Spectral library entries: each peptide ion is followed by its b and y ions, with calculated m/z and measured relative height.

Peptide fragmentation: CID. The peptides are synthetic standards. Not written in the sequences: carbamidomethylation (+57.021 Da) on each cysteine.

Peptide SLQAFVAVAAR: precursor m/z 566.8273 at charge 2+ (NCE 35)
175.119 / 8% "y(1)" | 201.123 / 9% "b(2)" | 244.153 / 3% "y(5)^2" | 246.156 / 38% "y(2)" | 293.687 / 4% "y(6)^2" |
317.193 / 47% "y(3)" | 329.182 / 16% "b(3)" | 367.221 / 2% "y(7)^2" | 400.219 / 25% "b(4)" | 402.740 / 1% "y(8)^2" |
416.262 / 69% "y(4)" | 466.769 / 100% "y(9)^2" | 487.299 / 64% "y(5)" | 523.311 / 3% "y(10)^2" | 547.287 / 36% "b(5)" |
586.367 / 49% "y(6)" | 646.356 / 39% "b(6)" | 717.393 / 49% "b(7)" | 733.436 / 58% "y(7)" | 804.473 / 47% "y(8)" |
816.461 / 39% "b(8)" | 887.499 / 44% "b(9)" | 932.531 / 24% "y(9)" | 958.536 / 15% "b(10)"

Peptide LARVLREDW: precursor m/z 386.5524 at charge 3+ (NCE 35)
185.128 / 2% "b(2)" | 205.097 / 14% "y(1)" | 277.195 / 3% "b(5)^2" | 320.124 / 2% "y(2)" | 341.230 / 1% "b(3)" |
355.245 / 5% "b(6)^2" | 419.767 / 7% "b(7)^2" | 440.298 / 1% "b(4)" | 477.280 / 93% "b(8)^2" | 487.264 / 27% "y(7)^2" |
522.783 / 100% "y(8)^2" | 605.268 / 4% "y(4)"

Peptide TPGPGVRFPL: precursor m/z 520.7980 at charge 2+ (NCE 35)
199.108 / 10% "b(2)" | 229.155 / 14% "y(2)" | 256.129 / 7% "b(3)" | 344.711 / 1% "y(6)^2" | 376.223 / 8% "y(3)" |
393.237 / 42% "y(7)^2" | 406.724 / 3% "b(8)^2" | 421.748 / 100% "y(8)^2" | 455.251 / 15% "b(9)^2" | 470.274 / 97% "y(9)^2" |
509.272 / 3% "b(6)" | 532.324 / 19% "y(4)" | 631.393 / 7% "y(5)" | 665.373 / 5% "b(7)" | 688.414 / 26% "y(6)" |
785.467 / 25% "y(7)" | 812.441 / 10% "b(8)" | 842.488 / 42% "y(8)" | 909.494 / 2% "b(9)" | 939.541 / 1% "y(9)"

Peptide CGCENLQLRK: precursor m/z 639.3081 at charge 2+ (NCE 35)
218.059 / 6% "b(2)" | 303.214 / 22% "y(2)" | 329.224 / 3% "y(5)^2" | 378.090 / 26% "b(3)" | 386.245 / 5% "y(6)^2" |
416.298 / 38% "y(3)" | 450.767 / 3% "y(7)^2" | 507.133 / 15% "b(4)" | 530.782 / 31% "y(8)^2" | 544.357 / 53% "y(4)" |
559.293 / 17% "y(9)^2" | 566.255 / 50% "b(9)^2" | 621.176 / 100% "b(5)" | 657.441 / 24% "y(5)" | 734.260 / 7% "b(6)" |
771.484 / 43% "y(6)" | 862.318 / 7% "b(7)" | 900.526 / 25% "y(7)" | 975.402 / 7% "b(8)" | 1060.557 / 11% "y(8)" |
1117.578 / 2% "y(9)" | 1131.503 / 16% "b(9)"

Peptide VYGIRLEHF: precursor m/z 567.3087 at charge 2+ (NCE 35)
166.086 / 2% "y(1)" | 263.139 / 11% "b(2)" | 303.145 / 15% "y(2)" | 320.160 / 4% "b(3)" | 407.732 / 2% "y(6)^2" |
433.245 / 1% "b(4)" | 436.243 / 20% "y(7)^2" | 484.769 / 100% "b(8)^2" | 517.775 / 31% "y(8)^2" | 545.272 / 13% "y(4)" |
589.346 / 6% "b(5)" | 701.373 / 10% "y(5)" | 702.430 / 7% "b(6)" | 814.457 / 3% "y(6)" | 831.472 / 42% "b(7)" |
871.478 / 46% "y(7)" | 968.531 / 10% "b(8)" | 1034.542 / 4% "y(8)"

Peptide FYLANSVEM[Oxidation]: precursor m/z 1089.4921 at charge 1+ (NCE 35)
394.164 / 7% "y(3)" | 424.223 / 9% "b(3)" | 481.196 / 17% "y(4)" | 495.260 / 11% "b(4)" | 595.239 / 52% "y(5)" |
609.303 / 33% "b(5)" | 666.276 / 57% "y(6)" | 696.335 / 30% "b(6)" | 779.360 / 100% "y(7)" | 795.404 / 67% "b(7)" |
924.446 / 70% "b(8)" | 942.424 / 17% "y(8)"

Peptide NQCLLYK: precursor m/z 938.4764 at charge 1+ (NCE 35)
310.176 / 4% "y(2)" | 403.139 / 37% "b(3)" | 423.260 / 28% "y(3)" | 516.224 / 53% "b(4)" | 536.344 / 36% "y(4)" |
629.308 / 100% "b(5)" | 696.375 / 48% "y(5)" | 792.371 / 75% "b(6)" | 824.433 / 20% "y(6)"

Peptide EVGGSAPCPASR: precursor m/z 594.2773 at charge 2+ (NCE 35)
229.118 / 2% "b(2)" | 262.151 / 4% "y(2)" | 344.166 / 4% "y(6)^2" | 430.241 / 22% "y(4)" | 480.222 / 10% "y(10)^2" |
501.230 / 17% "b(6)" | 529.756 / 3% "y(11)^2" | 687.324 / 100% "y(6)" | 758.361 / 22% "y(7)" | 845.393 / 4% "y(8)" |
902.415 / 2% "y(9)" | 926.404 / 1% "b(10)" | 959.436 / 11% "y(10)"

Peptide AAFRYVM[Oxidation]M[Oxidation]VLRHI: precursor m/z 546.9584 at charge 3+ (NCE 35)
269.161 / 9% "y(2)" | 354.695 / 5% "b(6)^2" | 392.729 / 9% "y(6)^2" | 425.262 / 18% "y(3)" | 428.213 / 23% "b(7)^2" |
446.251 / 9% "b(4)" | 466.246 / 18% "y(7)^2" | 501.730 / 45% "b(8)^2" | 515.780 / 5% "y(8)^2" | 538.346 / 55% "y(4)" |
609.314 / 5% "b(5)" | 637.414 / 23% "y(5)" | 675.363 / 9% "y(10)^2" | 685.857 / 18% "b(11)^2" | 708.383 / 23% "b(6)" |
748.897 / 36% "y(11)^2" | 754.387 / 100% "b(12)^2" | 784.450 / 32% "y(6)" | 855.418 / 9% "b(7)"

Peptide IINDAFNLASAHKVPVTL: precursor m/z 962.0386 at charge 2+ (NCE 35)
341.218 / 2% "b(3)" | 429.271 / 50% "y(4)" | 456.245 / 3% "b(4)" | 527.282 / 4% "b(5)" | 528.339 / 11% "y(5)" |
568.345 / 1% "y(11)^2" | 634.325 / 2% "b(12)^2" | 656.434 / 17% "y(6)" | 674.351 / 5% "b(6)" | 698.901 / 4% "y(13)^2" |
734.420 / 19% "y(14)^2" | 747.907 / 35% "b(14)^2" | 788.394 / 8% "b(7)" | 791.933 / 7% "y(15)^2" | 793.493 / 21% "y(7)" |
796.433 / 14% "b(15)^2" | 845.967 / 65% "b(16)^2" | 848.954 / 22% "y(16)^2" | 864.530 / 10% "y(8)" | 896.491 / 29% "b(17)^2" |
901.478 / 14% "b(8)" | 905.497 / 16% "y(17)^2" | 951.562 / 9% "y(9)" | 972.515 / 5% "b(9)" | 1022.599 / 25% "y(10)" |
1059.547 / 3% "b(10)" | 1130.584 / 4% "b(11)" | 1135.683 / 11% "y(11)" | 1249.726 / 18% "y(12)" | 1267.643 / 22% "b(12)" |
1395.738 / 30% "b(13)" | 1396.795 / 27% "y(13)" | 1467.832 / 6% "y(14)" | 1494.806 / 100% "b(14)" | 1582.859 / 3% "y(15)" |
1696.902 / 2% "y(16)"

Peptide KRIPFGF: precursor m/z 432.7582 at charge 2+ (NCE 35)
166.086 / 85% "y(1)" | 223.108 / 100% "y(2)" | 285.203 / 41% "b(2)" | 321.708 / 52% "b(5)^2" | 350.219 / 70% "b(6)^2" |
368.711 / 7% "y(6)^2" | 370.176 / 26% "y(3)" | 398.287 / 59% "b(3)" | 467.229 / 74% "y(4)" | 495.340 / 15% "b(4)" |
580.313 / 52% "y(5)" | 642.409 / 89% "b(5)" | 699.430 / 44% "b(6)" | 736.414 / 30% "y(6)"